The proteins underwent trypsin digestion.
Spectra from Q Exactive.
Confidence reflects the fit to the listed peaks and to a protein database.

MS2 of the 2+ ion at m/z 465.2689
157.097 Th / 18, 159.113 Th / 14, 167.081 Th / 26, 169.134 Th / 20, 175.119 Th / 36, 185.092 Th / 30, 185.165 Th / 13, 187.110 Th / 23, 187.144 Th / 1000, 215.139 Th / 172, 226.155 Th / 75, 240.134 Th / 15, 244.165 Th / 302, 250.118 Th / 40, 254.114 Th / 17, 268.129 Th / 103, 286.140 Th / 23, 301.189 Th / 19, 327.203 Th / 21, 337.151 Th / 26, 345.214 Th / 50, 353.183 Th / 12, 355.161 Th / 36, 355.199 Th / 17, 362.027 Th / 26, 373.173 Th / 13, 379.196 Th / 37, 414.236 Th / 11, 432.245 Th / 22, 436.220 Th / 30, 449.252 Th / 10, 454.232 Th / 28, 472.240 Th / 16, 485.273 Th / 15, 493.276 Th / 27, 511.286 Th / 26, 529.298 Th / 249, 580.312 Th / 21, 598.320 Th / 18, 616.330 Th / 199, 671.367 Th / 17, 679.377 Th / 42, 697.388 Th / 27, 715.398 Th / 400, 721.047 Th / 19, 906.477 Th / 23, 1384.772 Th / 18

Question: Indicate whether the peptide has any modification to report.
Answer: No.

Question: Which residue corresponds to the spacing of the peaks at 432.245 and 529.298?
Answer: The spacing comes out at 97.053. That corresponds to proline (P), residue mass 97.053.

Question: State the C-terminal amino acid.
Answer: K, lysine.

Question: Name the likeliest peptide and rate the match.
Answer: TIVSPSTPK
Probability: 99%

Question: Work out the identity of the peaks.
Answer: internal SP-CO (157.097); internal SP-H2O (167.081); internal SP (185.092); a2 (187.144); b2 (215.139); y2-H2O (226.155); y2 (244.165); internal PST-H2O (268.129); internal PST (286.140); y3-H2O (327.203); y3 (345.214); internal SPST (373.173); y4-H2O (414.236); y4 (432.245); y5-H2O (511.286); y5 (529.298); y6-H2O (598.320); y6 (616.330); y7-H2O (697.388); y7 (715.398)